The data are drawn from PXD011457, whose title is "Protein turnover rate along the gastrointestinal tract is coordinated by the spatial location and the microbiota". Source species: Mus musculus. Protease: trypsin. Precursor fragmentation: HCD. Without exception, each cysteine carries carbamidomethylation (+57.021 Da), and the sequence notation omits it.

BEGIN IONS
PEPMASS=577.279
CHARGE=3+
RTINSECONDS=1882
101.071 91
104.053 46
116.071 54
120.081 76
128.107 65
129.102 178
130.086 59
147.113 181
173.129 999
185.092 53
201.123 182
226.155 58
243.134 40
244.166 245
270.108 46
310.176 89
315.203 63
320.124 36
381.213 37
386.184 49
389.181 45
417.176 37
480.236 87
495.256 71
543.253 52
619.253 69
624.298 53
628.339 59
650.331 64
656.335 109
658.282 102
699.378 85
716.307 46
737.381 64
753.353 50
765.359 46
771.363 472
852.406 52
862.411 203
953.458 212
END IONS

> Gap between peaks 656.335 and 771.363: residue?
The separation is 115.028, consistent with aspartate (D) at residue mass 115.027.

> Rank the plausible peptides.
* LAREGEDPPDGFMAPK: 0.99

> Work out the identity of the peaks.
104.05 = imm M; 120.08 = imm F; 129.10 = y1-H2O; 130.09 = y1-NH3; 147.11 = y1; 226.16 = y2-H2O; 244.17 = y2; 270.11 = internal PDG; 315.20 = y3; 320.12 = internal DGF; 386.18 = b7++; 417.18 = internal PDGF; 480.24 = y9++; 619.25 = internal PDGFMA; 628.34 = a6; 650.33 = y6; 656.34 = b6; 753.35 = b7-H2O; 765.36 = y7; 771.36 = b7; 862.41 = y8

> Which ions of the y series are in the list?
y1, y2, y3, y6, y7, y8 and y9.

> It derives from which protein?
Bifunctional 3'-phosphoadenosine 5'-phosphosulfate synthase 2 (Papss2, O88428), residues 590 to 605; number of other genes with the same peptide: 1.

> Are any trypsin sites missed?
Uncut after R3; total 1.

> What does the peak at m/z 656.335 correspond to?
Ion: b6. m/z: 656.335. Corresponds to the first 6 residues (LAREGE), charge 1+.